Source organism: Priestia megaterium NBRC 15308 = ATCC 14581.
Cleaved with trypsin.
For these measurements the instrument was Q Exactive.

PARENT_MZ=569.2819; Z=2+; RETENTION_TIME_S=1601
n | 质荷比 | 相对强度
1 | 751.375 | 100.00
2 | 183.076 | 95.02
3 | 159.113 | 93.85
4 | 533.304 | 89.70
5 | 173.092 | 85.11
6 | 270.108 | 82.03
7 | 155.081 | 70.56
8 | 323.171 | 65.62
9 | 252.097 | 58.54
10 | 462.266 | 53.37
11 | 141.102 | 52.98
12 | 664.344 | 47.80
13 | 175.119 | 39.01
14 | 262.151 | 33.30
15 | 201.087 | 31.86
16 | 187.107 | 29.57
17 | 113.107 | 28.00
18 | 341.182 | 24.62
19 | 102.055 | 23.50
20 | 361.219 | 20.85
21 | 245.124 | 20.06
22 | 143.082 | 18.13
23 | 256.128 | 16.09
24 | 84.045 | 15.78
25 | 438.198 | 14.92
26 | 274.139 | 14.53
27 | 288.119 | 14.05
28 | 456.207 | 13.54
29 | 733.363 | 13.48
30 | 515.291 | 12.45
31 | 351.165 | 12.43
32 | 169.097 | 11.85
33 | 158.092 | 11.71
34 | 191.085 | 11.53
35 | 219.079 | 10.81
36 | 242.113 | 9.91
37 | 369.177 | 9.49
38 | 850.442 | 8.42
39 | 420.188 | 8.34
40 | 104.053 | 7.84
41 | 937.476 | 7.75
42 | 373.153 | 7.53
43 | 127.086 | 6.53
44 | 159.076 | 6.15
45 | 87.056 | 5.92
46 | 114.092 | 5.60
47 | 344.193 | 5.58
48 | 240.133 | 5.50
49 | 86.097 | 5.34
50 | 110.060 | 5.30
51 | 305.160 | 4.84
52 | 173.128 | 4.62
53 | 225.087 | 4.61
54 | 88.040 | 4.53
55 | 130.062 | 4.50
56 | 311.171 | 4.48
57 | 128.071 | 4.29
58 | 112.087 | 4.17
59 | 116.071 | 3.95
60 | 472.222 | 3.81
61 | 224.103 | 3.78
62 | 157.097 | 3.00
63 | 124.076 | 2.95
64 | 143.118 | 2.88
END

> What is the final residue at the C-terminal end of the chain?
R = arginine.

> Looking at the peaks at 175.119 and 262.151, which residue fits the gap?
Gap: 87.032 | Match: serine (S) | Residue mass: 87.032

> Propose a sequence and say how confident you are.
EASVSMATVSR
Chance of being right: 99%

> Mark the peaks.
84.045 Imm-E-18
102.055 a1
104.053 Imm-M
112.087 Imm-R-17
158.092 y1-17
159.076 internal AS
159.113 internal SV-28
169.097 internal SV-18
173.092 a2
175.119 y1
183.076 b2-18
187.107 internal SV
191.085 internal SM-28
201.087 b2
219.079 internal SM
245.124 y2-17
256.128 internal SVS-18
262.151 y2
270.108 b3-18
274.139 internal SVS
288.119 b3
344.193 y3-17
361.219 y3
369.177 b4-18
456.207 b5-18
462.266 y4
515.291 y5-18
533.304 y5
664.344 y6
733.363 y7-18
751.375 y7
850.442 y8
937.476 y9

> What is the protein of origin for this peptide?
Catabolite control protein A (ccpA, P46828), residues 11 to 21.